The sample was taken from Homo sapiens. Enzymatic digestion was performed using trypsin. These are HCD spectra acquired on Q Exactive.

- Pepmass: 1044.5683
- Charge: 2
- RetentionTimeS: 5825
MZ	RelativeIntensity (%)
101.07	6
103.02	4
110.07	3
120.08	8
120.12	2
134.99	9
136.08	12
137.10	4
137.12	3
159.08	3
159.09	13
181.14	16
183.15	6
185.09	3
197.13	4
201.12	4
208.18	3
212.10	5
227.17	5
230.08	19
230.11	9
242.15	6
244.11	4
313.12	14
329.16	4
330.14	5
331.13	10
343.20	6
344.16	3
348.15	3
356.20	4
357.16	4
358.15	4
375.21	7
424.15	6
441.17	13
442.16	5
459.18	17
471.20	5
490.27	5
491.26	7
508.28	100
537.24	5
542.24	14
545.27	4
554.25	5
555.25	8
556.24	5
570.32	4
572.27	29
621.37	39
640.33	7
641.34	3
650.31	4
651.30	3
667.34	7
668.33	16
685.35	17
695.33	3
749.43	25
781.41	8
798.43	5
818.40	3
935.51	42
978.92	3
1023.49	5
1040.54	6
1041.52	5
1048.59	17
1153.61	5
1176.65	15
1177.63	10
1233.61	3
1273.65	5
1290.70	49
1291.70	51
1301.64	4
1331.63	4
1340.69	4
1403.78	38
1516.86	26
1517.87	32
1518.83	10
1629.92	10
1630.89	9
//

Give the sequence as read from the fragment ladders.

Neutral precursor mass: 2087.122 Da, from m/z 1044.5683 at charge 2+.

y ladder from the C-terminus, baseline water + proton = 19.018:
y1 181.14: +162.12 = R(+6.02)
y? 508.28: +327.14 = a gap that this step does not resolve
y? 621.37: +113.09 = L/I
y? 749.43: +128.06 = Q
y? 935.51: +186.08 = W
y? 1048.59: +113.08 = L/I
y? 1176.65: +128.06 = Q
y? 1290.70: +114.05 = N
y? 1403.78: +113.08 = L/I
y? 1516.86: +113.08 = L/I
Gap between the last y ion and the whole peptide (MH+): 571.27 = a gap that this step does not resolve

b ions read from the N-terminal end; the starting point is a proton (1.007):
b2 230.08: +229.07 = a gap that may be D + N (this step gives no order)
b3 331.13: +101.05 = T
b4 459.18: +128.05 = Q
b5 572.27: +113.09 = L/I
b6 685.35: +113.08 = L/I
b7 798.43: +113.08 = L/I
b9 1040.54: +242.11 = a gap that may be E + L/I, or N + Q (this step gives no order)
b10 1153.61: +113.07 = L/I

What the steps support is [229.07 Da]TQLLLNQLWQL[327.14 Da]R[+6.0201]; they leave the rest open. L stands for leucine or isoleucine, which have the same mass.

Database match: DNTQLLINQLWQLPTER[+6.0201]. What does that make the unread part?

229.07 Da is DN, whose residues add up to 229.070.
327.14 Da is PTE, whose residues add up to 327.143.
Its calculated mass is 2087.111 Da, and the precursor gives 2087.122.

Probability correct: 99%
Fragment annotation: y(1) at 181.14, y(4) at 508.28, y(5) at 621.37, y(6) at 749.43, y(7) at 935.51, y(8) at 1048.59, y(9) at 1176.65, y(10) at 1290.70, y(11) at 1403.78, y(12) at 1516.86, b(2) at 230.08, b(3) at 331.13, b(4) at 459.18, b(5) at 572.27, b(6) at 685.35, b(7) at 798.43, b(9) at 1040.54, b(10) at 1153.61, y(4)-H2O at 490.27, y(4)-NH3 at 491.26, y(10)-NH3 at 1273.65, b(3)-H2O at 313.12, b(4)-H2O at 441.17, b(5)-H2O at 554.25, b(5)-NH3 at 555.25, b(6)-H2O at 667.34, b(6)-NH3 at 668.33, b(7)-NH3 at 781.41, int(TQ-H2O) at 212.10, int(LL) at 227.17, int(TQ) at 230.11, int(QL) at 242.15, int(TQL) at 343.20, int(NTQ) at 344.16, int(INQ) at 356.20, imm(Q) at 101.07, imm(W) at 159.09, y(10) 13C at 1291.70, y(12) 13C at 1517.87